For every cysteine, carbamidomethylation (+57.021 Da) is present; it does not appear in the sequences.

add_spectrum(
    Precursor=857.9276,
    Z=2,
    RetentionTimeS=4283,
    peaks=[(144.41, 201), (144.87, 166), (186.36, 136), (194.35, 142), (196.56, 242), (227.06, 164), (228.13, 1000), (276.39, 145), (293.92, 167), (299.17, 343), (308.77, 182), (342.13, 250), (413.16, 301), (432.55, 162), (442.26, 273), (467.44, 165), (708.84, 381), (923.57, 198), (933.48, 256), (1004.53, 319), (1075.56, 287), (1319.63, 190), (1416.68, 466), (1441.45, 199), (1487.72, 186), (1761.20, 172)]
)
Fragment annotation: [(933.48, "y(8)"), (1004.53, "y(9) +A"), (1075.56, "y(10) +A"), (1319.63, "y(12) +DE"), (1416.68, "y(13) +P"), (708.84, "y(13)²⁺"), (1487.72, "y(14) +A"), (228.13, "b(2) +VQ"), (299.17, "b(3) +A"), (342.13, "internal PDE"), (413.16, "internal APDE")]
Best match: VQAPDEAAETLNLSEK
Match confidence: very likely, 90%
PTMs: none; Elemental formula: C72H119N19O29; Mass error: -0.9 ppm; Matched intensity: 59%; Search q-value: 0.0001; Protein: Spartin (SPART, A0A671VAP1); Protein positions: 334-349; Protein's organism: Sparus aurata; Order not shown by the fragments: V1-Q2, D5-E6, E9-K16

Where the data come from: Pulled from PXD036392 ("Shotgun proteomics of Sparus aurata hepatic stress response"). The sample was obtained from Sparus aurata. Digestion: trypsin. What were the spectra measured on? Q Exactive.